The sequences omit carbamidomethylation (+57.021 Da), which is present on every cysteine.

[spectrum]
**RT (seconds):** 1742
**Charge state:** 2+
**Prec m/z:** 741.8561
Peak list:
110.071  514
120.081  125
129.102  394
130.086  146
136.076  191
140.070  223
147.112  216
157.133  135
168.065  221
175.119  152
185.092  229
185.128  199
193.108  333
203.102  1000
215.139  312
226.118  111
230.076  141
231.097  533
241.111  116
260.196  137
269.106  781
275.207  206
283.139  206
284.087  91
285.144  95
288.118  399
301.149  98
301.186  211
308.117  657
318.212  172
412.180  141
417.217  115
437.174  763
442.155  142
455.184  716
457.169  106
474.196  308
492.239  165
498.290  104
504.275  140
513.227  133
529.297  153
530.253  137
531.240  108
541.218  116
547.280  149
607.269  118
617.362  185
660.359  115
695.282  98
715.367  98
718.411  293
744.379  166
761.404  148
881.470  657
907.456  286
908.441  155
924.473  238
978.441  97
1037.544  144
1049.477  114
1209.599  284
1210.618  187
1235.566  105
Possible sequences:
1) TEGDGVYTLNDK(carb)K [0.90]
Mods: carbamylation on K12
Molecular formula: C62H99N17O25
Calculated monoisotopic mass: 1481.6998 Da
Matched intensity: 34%
Cleavages seen: 8 of 12
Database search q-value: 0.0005
Order taken from the database: T1-E2, D4-V6, N10-D11
Assignments:
147.11: y1
318.21: y2
547.28: y4
660.36: y5
761.40: y6
924.47: y7
231.10: b2
288.12: b3
129.10: y1-H2O
130.09: y1-NH3
301.19: y2-NH3
530.25: y4-NH3
744.38: y6-NH3
907.46: y7-NH3
1235.57: y11-NH3
442.16: b5-H2O
541.22: b6-H2O
203.10: a2
230.08: internal GDG
492.24: internal YTLN
136.08: immonium Y

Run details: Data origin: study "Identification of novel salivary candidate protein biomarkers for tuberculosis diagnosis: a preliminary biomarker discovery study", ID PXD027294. Sample source (organism): Homo sapiens. Recorded for this sample: material: saliva. Proteins were proteolysed with trypsin. Tandem mass spectra were obtained on Q Exactive by means of HCD fragmentation.